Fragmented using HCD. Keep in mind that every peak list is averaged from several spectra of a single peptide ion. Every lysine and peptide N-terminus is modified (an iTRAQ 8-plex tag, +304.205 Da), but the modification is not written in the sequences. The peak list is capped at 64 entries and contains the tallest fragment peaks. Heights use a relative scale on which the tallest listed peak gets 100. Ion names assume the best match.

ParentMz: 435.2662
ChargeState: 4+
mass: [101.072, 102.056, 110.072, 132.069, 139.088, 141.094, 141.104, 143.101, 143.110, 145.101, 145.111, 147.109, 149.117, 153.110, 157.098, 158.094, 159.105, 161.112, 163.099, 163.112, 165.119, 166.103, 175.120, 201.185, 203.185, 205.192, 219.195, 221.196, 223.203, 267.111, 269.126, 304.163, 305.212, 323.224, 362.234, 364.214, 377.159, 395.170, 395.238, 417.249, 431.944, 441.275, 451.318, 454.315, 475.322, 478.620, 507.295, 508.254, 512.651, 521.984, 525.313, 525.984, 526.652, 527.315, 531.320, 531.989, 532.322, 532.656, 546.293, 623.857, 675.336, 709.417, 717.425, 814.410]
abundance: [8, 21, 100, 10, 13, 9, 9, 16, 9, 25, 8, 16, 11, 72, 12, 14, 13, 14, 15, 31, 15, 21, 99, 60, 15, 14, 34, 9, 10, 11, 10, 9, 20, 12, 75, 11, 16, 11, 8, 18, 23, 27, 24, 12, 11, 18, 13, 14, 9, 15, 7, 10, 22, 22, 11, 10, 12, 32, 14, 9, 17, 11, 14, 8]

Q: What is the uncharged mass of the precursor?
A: 1737.036 Da; that is (m/z − 1.00728) times 4.

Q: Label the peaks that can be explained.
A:
ion	m/z
y1	175.120
y2	304.163
y3	417.249
y4	546.293
y5	675.336
b1	362.234
b2	475.322
b3++	454.315
b6+++	441.275
b8+++	521.984
y1-NH3	158.094
y6-NH3	814.410
y7-NH3++	623.857
E immonium	102.056
whole tag	305.212

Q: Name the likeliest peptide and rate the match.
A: GIKREEIER, probability 0.99

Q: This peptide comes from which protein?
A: Elongation factor Tu 2 (tufB, P0CE48), residues 281 to 289 (not unique: other genes encoding it, 1).

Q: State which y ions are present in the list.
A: y1, y2, y3, y4 and y5.

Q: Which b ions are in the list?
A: b1, b2, b3, b6 and b8.

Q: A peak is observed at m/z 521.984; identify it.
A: m/z 521.984 represents b8+++, namely the first 8 residues (GIKREEIE), charge 3+.